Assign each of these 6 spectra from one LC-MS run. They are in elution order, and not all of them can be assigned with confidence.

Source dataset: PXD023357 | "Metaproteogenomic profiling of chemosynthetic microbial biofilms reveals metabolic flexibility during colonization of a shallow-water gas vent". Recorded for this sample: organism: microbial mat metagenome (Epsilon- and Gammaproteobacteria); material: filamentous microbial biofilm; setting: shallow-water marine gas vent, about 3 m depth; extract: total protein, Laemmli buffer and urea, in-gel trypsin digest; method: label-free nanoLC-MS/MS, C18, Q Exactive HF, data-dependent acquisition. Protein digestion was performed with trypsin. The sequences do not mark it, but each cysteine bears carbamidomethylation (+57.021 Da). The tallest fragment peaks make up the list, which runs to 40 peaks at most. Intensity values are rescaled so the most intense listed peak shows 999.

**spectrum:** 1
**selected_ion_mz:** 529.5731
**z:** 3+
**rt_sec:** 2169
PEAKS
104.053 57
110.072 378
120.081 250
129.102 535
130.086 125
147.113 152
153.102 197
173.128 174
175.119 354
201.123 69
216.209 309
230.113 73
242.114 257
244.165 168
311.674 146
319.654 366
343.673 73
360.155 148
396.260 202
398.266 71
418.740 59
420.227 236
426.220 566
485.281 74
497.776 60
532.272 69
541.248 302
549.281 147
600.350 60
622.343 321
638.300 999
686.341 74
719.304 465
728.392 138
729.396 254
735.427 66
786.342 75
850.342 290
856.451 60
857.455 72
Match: KAEM[Oxidation]QDMVPDGHGR (highly likely)
Peaks accounted for:
  175.119 y_1
  426.220 y_4
  541.248 y_5
  638.300 y_6
  319.654 y_6^2
  719.304 b_6
  360.155 b_6^2
  850.342 b_7
  786.342 b_7-64
  104.053 imm M
  110.072 imm H

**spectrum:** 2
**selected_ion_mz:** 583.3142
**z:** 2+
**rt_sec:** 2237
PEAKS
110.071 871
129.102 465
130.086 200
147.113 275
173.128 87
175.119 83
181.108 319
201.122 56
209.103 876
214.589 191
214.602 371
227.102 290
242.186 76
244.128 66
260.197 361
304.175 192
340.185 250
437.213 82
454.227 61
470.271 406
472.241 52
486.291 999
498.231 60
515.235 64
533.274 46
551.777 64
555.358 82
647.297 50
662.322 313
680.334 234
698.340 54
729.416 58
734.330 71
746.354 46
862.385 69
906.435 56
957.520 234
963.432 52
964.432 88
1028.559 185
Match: HALDKDPELK (almost certain)
Peaks accounted for:
  147.113 y_1
  260.197 y_2
  486.291 y_4
  729.416 y_6
  957.520 y_8
  1028.559 y_9
  209.103 b_2
  437.213 b_4
  680.334 b_6
  906.435 b_8
  129.102 y_1-18
  130.086 y_1-17
  242.186 y_2-18
  304.175 b_3-18
  662.322 b_6-18
  181.108 a_2
  227.102 int. PE
  244.128 int. DK
  340.185 int. PEL
  472.241 int. LDKD
  110.071 imm H

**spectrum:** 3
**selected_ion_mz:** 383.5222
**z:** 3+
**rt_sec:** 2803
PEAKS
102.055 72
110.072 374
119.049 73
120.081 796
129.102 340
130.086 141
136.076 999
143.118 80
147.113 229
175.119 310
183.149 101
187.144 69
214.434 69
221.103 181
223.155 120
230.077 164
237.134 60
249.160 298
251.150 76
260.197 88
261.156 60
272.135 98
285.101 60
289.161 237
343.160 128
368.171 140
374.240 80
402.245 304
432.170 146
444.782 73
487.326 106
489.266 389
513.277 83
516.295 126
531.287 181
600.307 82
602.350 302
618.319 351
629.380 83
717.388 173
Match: FM[Oxidation]HVSELNR (almost certain)
Peaks accounted for:
  175.119 y_1
  289.161 y_2
  402.245 y_3
  531.287 y_4
  618.319 y_5
  717.388 y_6
  432.170 b_3
  272.135 y_2-17
  513.277 y_4-18
  600.307 y_5-18
  368.171 b_3-64
  237.134 int. HV
  285.101 int. M[Oxidation]H
  102.055 imm E
  110.072 imm H
  120.081 imm F

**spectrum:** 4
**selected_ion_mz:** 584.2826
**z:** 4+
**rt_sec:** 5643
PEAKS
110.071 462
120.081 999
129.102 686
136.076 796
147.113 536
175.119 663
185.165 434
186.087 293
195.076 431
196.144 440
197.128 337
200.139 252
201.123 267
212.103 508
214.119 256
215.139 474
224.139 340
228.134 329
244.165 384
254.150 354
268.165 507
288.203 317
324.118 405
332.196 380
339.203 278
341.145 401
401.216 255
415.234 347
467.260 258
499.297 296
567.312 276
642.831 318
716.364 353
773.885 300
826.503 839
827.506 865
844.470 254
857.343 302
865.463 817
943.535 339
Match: DDNTMVINFGPQHPSAHGQLR (highly likely)
Peaks accounted for:
  175.119 y_1
  288.203 y_2
  865.463 y_8
  642.831 y_12^2
  716.364 y_13^2
  110.071 imm H
  120.081 imm F

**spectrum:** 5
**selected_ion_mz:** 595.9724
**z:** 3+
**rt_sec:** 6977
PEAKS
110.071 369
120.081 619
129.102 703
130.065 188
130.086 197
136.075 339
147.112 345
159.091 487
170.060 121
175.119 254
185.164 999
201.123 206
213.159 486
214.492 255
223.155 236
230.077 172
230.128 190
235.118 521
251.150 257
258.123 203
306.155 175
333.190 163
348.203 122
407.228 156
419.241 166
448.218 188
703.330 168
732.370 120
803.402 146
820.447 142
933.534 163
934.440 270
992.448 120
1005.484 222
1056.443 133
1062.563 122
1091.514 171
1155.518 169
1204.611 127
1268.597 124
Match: VLAPHIVDTTQM[Oxidation]MWK (more likely than not) or VLAPHIVDTTQMM[Oxidation]WK (less likely)
The fragments leave the site open.
Peaks accounted for under the best match:
  147.112 y_1
  333.190 y_2
  1056.443 y_8
  1155.518 y_9
  1268.597 y_10
  703.330 y_11^2
  213.159 b_2
  129.102 y_1-18
  130.086 y_1-17
  992.448 y_8-64
  1091.514 y_9-64
  185.164 a_2
  306.155 int. APH
  348.203 int. PHI
  419.241 int. LAPH
  110.071 imm H
  159.091 imm W

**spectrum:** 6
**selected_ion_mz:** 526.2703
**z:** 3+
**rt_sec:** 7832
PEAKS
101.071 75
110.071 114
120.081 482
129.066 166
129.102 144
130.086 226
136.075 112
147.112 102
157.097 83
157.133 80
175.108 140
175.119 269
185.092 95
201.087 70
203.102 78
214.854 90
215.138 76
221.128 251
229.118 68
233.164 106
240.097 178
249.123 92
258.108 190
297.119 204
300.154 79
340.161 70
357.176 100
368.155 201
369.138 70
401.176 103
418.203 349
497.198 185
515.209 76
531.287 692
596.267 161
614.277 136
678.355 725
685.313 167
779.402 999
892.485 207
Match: EQGAEVAITFLNER (almost certain)
Peaks accounted for:
  175.119 y_1
  418.203 y_3
  531.287 y_4
  678.355 y_5
  779.402 y_6
  892.485 y_7
  258.108 b_2
  515.209 b_5
  614.277 b_6
  685.313 b_7
  401.176 y_3-17
  240.097 b_2-18
  297.119 b_3-18
  368.155 b_4-18
  369.138 b_4-17
  497.198 b_5-18
  596.267 b_6-18
  129.066 int. GA
  201.087 int. AE
  215.138 int. IT
  221.128 int. TF-28
  229.118 int. EV
  249.123 int. TF
  300.154 int. AEV
  357.176 int. LNE
  101.071 imm Q
  120.081 imm F